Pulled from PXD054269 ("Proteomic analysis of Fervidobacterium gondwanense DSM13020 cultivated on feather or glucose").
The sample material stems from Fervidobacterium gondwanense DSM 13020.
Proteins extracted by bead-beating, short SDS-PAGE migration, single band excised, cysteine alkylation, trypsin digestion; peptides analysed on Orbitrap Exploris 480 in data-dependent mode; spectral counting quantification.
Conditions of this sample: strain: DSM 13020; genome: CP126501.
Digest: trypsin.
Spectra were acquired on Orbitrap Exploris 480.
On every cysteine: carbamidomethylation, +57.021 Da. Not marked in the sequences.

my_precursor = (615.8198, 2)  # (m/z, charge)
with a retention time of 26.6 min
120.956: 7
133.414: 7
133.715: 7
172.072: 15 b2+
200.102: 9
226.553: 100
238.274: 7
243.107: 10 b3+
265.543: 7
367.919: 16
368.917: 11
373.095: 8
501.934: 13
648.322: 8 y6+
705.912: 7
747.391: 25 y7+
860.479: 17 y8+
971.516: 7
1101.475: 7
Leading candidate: GNAQIVVEDSAK (90%)
Mods: none
Theoretical neutral mass: 1229.6252 Da
Error: -0.1 ppm
Bonds covered: 5 of 11
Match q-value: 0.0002
Protein's organism: Fervidobacterium gondwanense
Stretches of unproven order: G1-N2, V7-K12